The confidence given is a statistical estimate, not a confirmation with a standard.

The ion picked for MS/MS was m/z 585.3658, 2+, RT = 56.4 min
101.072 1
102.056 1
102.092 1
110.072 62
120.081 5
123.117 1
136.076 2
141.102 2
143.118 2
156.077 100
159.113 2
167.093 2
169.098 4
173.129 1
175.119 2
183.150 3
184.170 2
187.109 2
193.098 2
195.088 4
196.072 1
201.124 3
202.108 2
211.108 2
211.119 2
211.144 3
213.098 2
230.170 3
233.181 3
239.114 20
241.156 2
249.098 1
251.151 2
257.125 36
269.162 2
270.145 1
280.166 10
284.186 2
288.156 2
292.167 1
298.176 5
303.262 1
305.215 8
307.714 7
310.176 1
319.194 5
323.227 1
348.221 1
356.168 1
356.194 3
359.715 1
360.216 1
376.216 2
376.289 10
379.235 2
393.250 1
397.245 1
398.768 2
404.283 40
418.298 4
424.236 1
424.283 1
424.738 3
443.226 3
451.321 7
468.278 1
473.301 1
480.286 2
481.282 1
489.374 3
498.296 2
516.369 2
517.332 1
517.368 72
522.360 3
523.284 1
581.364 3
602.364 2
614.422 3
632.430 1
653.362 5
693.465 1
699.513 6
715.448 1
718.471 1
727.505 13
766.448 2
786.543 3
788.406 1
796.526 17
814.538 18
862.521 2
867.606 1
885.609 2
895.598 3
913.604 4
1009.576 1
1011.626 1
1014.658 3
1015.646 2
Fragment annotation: 156.08 -> y1, 257.13 -> y2, 356.19 -> y3, 443.23 -> y4, 653.36 -> y6, 766.45 -> y7, 404.28 -> b1, 517.37 -> b2, 614.42 -> b3, 727.51 -> b4, 814.54 -> b5, 913.60 -> b6, 1014.66 -> b7, 239.11 -> y2-H2O, 796.53 -> b5-H2O, 895.60 -> b6-H2O, 376.29 -> a1, 489.37 -> a2, 699.51 -> a4, 786.54 -> a5, 885.61 -> a6, 159.11 -> int(SV-CO), 169.10 -> int(SV-H2O), 173.13 -> int(LS-CO), 183.15 -> int(LP-CO), 187.11 -> int(SV), 201.12 -> int(LS), 211.14 -> int(LP), 270.15 -> int(SVT-H2O), 280.17 -> int(PLS-H2O), 288.16 -> int(SVT), 298.18 -> int(PLS), 397.25 -> int(PLSV), 498.30 -> int(PLSVT), 110.07 -> Imm-H, 305.22 -> intact tag
Assignment: (tmtpro)-VLPLSVTH
Estimated confidence: secure, 99%
Molecular formula: C48[13C]7H93N11[15N]2O14
Calculated monoisotopic mass: 1168.7140 Da
Measured neutral mass: 1168.717 Da
Cleavage: one end was not made by the enzyme

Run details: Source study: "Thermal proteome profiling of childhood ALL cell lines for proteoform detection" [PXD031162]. The sample under study is from Homo sapiens. Recorded for this sample: material: cells; health: childhood B cell precursor acute lymphoblastic leukemia; extract: soluble protein after heat treatment; fraction: 55. For digestion, trypsin was used. Acquired on Q Exactive HF with HCD.